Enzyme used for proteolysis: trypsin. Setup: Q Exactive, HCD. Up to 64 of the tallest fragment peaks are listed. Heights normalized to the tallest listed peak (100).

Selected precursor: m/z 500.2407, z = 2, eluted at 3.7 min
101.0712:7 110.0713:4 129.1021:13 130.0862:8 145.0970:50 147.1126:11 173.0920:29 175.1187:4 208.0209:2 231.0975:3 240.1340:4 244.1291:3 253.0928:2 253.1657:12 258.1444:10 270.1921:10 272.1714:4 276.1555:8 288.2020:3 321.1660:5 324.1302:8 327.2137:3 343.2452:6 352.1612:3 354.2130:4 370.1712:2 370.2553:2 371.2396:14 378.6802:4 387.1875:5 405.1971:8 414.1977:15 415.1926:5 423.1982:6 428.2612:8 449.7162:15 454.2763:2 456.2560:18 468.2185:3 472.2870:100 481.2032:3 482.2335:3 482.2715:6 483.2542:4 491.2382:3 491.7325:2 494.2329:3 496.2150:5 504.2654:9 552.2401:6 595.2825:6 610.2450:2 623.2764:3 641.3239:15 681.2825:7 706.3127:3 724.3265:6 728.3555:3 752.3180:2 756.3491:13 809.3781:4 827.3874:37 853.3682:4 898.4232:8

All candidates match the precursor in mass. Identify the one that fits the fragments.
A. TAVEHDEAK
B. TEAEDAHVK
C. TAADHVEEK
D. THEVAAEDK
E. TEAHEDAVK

C
b and y ions matched to peaks: 7 for A, 6 for B, 18 for C, 4 for D and 5 for E.

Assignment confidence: 99%
Fragment annotation:
mz,ion
110.0713,H immonium
129.1021,y1-H2O
130.0862,y1-NH3
145.0970,a2
147.1126,y1
173.0920,b2
244.1291,b3
253.0928,int DH
258.1444,y2-H2O
276.1555,y2
321.1660,y5^2
324.1302,int ADH
352.1612,int DHV
378.6802,y6^2
387.1875,y3-H2O
405.1971,y3
414.1977,y7^2
423.1982,int ADHV
449.7162,y8^2
468.2185,a5
481.2032,int DHVE
491.2382,precursor-H2O^2
496.2150,b5
504.2654,y4
595.2825,b6
641.3239,y5
706.3127,b7-H2O
724.3265,b7
756.3491,y6
809.3781,y7-H2O
827.3874,y7
853.3682,b8
898.4232,y8